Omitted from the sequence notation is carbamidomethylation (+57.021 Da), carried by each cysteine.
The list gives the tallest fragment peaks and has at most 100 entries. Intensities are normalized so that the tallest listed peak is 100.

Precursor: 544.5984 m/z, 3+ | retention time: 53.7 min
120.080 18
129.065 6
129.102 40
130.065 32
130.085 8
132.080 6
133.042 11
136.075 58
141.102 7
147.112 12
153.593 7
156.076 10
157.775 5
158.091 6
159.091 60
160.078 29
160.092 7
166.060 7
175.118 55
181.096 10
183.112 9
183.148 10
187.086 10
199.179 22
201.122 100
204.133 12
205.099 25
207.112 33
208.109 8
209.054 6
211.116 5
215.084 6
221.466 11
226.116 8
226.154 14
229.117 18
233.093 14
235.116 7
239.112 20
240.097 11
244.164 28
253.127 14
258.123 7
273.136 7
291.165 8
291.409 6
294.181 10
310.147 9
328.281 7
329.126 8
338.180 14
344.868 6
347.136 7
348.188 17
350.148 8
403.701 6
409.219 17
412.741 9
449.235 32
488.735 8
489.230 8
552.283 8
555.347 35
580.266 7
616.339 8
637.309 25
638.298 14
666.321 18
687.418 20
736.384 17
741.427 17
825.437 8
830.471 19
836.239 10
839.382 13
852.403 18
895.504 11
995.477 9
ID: DLVTHAVCVGMTGSGK
Confidence: 99%
Chemical formula: C67H114N20O23S2
Calculated monoisotopic mass: 1630.7807 Da
Matched intensity: 30%
Backbone bonds with an ion: 10 of 15
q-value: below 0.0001
Residues whose order the peaks leave open: D1-L2, V3-A6, C8-V9
Marked peaks: 147.11: y1, 204.13: y2, 291.17: y3, 348.19: y4, 449.24: y5, 580.27: y6, 637.31: y7, 995.48: y10, 229.12: b2, 736.38: b7, 129.10: y1-H2O, 130.09: y1-NH3, 310.15: y7-H2O^2, 489.23: y10-H2O^2, 201.12: a2, 338.18: internal-VTH, 347.14: internal-GMTG, 409.22: internal-VTHA, 133.04: Imm-C(cam)

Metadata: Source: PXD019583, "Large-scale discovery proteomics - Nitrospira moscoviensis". The sample material stems from Nitrospira moscoviensis. Sample conditions: run type: fraction series; strain: M-1; genome: NZ_CP011801.1; material: cells; medium: NOB mineral salts medium with nitrite; setting: membrane bioreactor, steady state; extract: soluble protein fraction, high pH reversed-phase fractionated; fraction: high pH fraction 8. Digested with trypsin. Instrument for these spectra: Q Exactive.